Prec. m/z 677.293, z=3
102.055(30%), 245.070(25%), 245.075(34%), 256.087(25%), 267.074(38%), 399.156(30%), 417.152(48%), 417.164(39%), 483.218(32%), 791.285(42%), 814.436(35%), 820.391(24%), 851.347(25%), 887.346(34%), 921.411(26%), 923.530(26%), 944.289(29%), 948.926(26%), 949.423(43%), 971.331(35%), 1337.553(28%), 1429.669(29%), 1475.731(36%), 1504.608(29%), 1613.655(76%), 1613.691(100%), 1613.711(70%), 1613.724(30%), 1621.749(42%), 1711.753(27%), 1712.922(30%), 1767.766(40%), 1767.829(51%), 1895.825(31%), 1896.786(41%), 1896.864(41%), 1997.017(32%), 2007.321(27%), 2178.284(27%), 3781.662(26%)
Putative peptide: SPGDENAESSIIHFEPGED [90%]
Chemical formula: C85H124N22O36
Intensity explained: 28%
Cleavages seen: 5 of 18
Organism: Homo sapiens
Residues the ladder does not order: S1-S9, S10-H13, F14-E15, P16-G17
Labelled peaks: 1613.711 is b15, 949.423 is b18++ 13C, 1896.786 is b18, 1767.766 is b17, 417.164 is y4, 245.075 is y2-H2O, 887.346 is b9, 102.055 is E immonium, 399.156 is y4-H2O, 1337.553 is b13, 948.926 is b18++

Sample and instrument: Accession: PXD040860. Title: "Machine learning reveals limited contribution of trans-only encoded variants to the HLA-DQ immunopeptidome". Material from Homo sapiens was analysed. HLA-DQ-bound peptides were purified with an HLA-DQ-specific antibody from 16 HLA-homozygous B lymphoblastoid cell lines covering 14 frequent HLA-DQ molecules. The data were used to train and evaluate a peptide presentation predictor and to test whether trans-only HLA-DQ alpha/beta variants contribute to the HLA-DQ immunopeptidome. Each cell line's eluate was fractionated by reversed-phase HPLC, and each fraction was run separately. Experimental condition: run type: fraction series; strain: IHW09031; material: HLA-homozygous B lymphoblastoid cells; medium: RPMI with 15% fetal bovine serum and sodium pyruvate; extract: HLA-DQ-bound peptides (SPVL3 antibody affinity eluate); fraction: RP-HPLC fraction 21. The workflow contained no protease digestion step. Mass spectrometer used: TripleTOF 5600.